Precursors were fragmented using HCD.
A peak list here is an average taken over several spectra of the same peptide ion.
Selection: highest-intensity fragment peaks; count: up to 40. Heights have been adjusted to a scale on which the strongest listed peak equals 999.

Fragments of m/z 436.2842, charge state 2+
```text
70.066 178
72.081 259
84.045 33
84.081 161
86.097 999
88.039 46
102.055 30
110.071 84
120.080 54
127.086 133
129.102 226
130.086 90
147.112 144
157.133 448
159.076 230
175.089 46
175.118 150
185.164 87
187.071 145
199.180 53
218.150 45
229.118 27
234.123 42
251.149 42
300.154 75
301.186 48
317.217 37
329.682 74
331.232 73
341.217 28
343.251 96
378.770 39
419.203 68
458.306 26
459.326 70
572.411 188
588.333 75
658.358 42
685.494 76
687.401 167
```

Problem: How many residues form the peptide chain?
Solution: Peptide length = 8 residues.

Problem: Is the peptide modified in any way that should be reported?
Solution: No, none to report.

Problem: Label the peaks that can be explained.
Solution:
147.112: y1 +K
218.150: y2 +A
331.232: y3 +L
459.326: y4 +K
572.411: y5 +I
685.494: y6 +I
343.251: y6++
378.770: y7++ +A
187.071: b2 +DA
300.154: b3 +I
129.102: y1-H2O
130.086: y1-NH3
88.039: a1
159.076: a2
84.081: K-NH3 immonium
86.097: L/I immonium

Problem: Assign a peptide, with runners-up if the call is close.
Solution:
  DAIIKLAK - very strong, 99%

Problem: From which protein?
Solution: Branched-chain-amino-acid aminotransferase (ilvE, P0AB80), residues 224 to 231.

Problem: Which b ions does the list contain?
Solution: b2 and b3.